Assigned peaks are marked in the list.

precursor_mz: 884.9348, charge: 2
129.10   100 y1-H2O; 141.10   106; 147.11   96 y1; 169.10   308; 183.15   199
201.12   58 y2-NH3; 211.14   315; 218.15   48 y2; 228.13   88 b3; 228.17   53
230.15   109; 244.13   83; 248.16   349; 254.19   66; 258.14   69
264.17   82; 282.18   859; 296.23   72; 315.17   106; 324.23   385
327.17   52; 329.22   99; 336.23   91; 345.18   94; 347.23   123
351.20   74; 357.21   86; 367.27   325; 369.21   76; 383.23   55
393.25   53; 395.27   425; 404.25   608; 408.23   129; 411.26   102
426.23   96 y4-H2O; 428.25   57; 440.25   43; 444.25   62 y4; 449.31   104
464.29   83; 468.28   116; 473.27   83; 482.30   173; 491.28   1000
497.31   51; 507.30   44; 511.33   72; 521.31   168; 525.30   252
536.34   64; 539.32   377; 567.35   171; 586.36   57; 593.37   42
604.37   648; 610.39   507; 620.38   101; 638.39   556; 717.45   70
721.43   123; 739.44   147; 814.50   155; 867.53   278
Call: GAVAEDGEEPKIEPEAK - 60%
Precursor neutral mass: 1767.855 Da

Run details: Sample origin: Felis catus. The sample: material: brain tissue; health: healthy. Peptides were produced with trypsin as the protease. Fragmentation by HCD; spectra measured on Q Exactive HF.